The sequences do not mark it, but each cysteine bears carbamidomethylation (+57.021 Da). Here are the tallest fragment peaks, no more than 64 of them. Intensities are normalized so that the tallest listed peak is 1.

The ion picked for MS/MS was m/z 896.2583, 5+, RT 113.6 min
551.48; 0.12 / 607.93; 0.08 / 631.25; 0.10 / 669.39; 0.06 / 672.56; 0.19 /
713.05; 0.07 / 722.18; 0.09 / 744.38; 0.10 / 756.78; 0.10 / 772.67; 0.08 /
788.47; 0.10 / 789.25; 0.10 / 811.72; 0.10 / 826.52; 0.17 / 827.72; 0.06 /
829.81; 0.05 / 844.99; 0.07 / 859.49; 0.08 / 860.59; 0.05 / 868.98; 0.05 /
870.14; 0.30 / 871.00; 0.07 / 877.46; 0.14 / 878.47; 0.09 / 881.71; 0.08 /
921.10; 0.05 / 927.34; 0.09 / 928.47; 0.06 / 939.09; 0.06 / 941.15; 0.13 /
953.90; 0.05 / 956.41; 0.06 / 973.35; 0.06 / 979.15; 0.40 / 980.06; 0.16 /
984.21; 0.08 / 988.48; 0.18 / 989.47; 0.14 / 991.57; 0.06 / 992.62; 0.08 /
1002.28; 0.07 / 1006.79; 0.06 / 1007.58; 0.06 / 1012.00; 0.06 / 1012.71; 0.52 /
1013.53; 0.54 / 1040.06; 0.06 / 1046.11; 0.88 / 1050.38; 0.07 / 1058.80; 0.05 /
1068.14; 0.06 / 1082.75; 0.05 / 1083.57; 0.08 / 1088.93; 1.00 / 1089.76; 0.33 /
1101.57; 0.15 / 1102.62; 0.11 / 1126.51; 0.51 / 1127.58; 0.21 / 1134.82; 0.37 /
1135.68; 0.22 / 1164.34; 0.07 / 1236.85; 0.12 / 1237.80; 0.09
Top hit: RYDPVIDELLEVTDLVMLDLKQM(+15.99)NDEIHQNLVGVSNHR, possible, 60% / RYDPVIDELLEVTDLVM(+15.99)LDLKQMNDEIHQNLVGVSNHR, possible, 40%
Fragment annotation (best match): 551.48 [b9++] | 607.93 [b10++] | 631.25 [b5+] | 669.39 [y6+] | 672.56 [b11++] | 722.18 [b12++] | 744.38 [b6+] | 772.67 [b13++] | 788.47 [y20+++] | 859.49 [b7+] | 860.59 [b7+ isotope] | 870.14 [y22+++] | 979.15 [y25+++] | 988.48 [b8+] | 989.47 [b8+ isotope] | 1012.71 [y26+++] | 1083.57 [b9-H2O+] | 1088.93 [y28+++] | 1101.57 [b9+] | 1102.62 [b9+ isotope] | 1126.51 [y29+++]

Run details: The enzyme used for digestion was trypsin. Recorded with CID fragmentation (instrument: LTQ Orbitrap Elite). Fragments were measured at unit resolution, so match them within 0.5 m/z.